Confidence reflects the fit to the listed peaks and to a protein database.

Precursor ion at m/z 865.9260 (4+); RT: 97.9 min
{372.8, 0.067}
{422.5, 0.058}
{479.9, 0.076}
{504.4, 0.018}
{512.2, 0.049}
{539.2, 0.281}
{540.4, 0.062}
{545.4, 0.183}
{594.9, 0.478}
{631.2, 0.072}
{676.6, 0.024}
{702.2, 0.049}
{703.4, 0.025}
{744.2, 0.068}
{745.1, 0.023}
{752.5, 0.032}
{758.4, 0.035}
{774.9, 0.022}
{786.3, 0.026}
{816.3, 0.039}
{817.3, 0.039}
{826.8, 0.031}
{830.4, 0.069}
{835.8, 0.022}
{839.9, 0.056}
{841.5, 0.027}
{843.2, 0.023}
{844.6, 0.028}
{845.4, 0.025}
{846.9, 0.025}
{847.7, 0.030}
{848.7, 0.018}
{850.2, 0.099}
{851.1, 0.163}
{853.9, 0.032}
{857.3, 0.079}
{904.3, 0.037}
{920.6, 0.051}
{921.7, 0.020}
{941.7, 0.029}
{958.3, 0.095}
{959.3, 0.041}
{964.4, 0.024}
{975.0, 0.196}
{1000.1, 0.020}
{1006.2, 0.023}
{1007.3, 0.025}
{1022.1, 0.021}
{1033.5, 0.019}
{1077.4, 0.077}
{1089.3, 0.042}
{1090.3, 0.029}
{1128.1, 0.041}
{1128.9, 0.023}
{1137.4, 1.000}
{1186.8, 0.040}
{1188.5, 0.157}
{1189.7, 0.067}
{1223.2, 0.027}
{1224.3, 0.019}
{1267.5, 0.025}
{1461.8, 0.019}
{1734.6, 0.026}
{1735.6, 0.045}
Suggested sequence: (+229.16)-SGDAAIVDMVPGK(+229.16)PM(+15.99)C(+47.98)VESFSDYPPLGR
How sure: 30%
Close rivals: (+229.16)-SGDAAIVDMVP(+15.99)GK(+229.16)PMC(+47.98)VESFSDYPPLGR - 5%
Too few site-determining ions to place the modification firmly.
Precursor neutral mass: 3459.675 Da
Fragment ions (top candidate): 539.2 (y5) | 540.4 (y5 isotope) | 545.4 (b9++) | 594.9 (b10++) | 631.2 (b5) | 702.2 (y6) | 703.4 (y6 isotope) | 744.2 (b6) | 745.1 (b6 isotope) | 843.2 (b7) | 850.2 (b13++) | 904.3 (y8) | 958.3 (b8) | 959.3 (b8 isotope) | 1137.4 (y18++) | 1188.5 (b10) | 1189.7 (b10 isotope)

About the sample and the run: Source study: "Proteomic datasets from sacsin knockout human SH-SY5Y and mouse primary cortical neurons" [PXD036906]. Species of origin: Mus musculus. Proteolysis: trypsin. The method of fragmentation was CID. Expect fragment mass errors of up to 0.5 m/z.